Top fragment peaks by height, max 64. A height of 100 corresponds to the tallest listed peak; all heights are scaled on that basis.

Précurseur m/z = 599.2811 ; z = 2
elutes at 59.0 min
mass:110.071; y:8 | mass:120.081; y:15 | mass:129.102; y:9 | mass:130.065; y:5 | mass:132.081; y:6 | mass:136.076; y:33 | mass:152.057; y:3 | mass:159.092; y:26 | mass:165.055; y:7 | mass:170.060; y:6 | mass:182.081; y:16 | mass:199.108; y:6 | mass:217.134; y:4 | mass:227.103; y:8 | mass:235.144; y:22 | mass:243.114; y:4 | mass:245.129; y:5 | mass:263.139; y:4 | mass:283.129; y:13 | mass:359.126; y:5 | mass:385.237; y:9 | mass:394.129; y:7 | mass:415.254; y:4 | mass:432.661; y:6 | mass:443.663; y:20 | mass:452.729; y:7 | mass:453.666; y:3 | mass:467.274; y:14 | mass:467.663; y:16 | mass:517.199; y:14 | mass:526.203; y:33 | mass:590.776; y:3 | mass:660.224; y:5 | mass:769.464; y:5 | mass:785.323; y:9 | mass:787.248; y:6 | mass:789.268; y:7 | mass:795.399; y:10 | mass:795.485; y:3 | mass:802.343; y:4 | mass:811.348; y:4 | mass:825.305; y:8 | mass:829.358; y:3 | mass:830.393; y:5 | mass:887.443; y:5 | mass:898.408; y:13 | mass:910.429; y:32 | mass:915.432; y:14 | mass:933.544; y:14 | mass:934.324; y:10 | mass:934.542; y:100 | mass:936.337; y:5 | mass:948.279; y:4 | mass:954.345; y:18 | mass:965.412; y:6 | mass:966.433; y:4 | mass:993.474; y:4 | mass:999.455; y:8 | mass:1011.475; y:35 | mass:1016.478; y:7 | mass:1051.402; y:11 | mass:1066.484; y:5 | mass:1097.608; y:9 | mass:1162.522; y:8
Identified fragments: y(8) 1011.475, imm Y 136.076, y(7) 910.429, imm W 159.092, y(1) 182.081, b(4) 517.199, b(7) 915.432, y(2) 283.129, b(7)-17 898.408, y(6) 795.399, b(6)-17 785.323, b(8)-17 999.455, b(8) 1016.478, a(7) 887.443, b(6) 802.343
Proposed peptide: WTDNRELTY
Confidence in the match: confident
Other possibilities: none
Molecular formula: C53H76N14O18; Monoisotopic mass: 1196.5462 Da; Cleavages seen: 7 of 8; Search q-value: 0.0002; Source protein: Lymphocyte antigen 75 (LY75, O60449); Protein's organism: Homo sapiens

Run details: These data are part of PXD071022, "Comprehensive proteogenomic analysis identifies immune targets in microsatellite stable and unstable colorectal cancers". Source species: Homo sapiens. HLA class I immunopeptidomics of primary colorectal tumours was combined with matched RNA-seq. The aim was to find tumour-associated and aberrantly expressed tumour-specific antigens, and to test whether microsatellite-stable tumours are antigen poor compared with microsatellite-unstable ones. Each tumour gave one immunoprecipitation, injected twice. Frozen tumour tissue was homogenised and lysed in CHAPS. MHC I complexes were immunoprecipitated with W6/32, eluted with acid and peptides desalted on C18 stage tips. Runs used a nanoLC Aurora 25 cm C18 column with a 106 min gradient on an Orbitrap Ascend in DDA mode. Sample conditions: material: primary tumor tissue (large intestine); clinical group: colorectal adenocarcinoma; extract: HLA class I peptides (W6/32 immunoprecipitation). Digestion enzyme: none used. Measured on Orbitrap Ascend.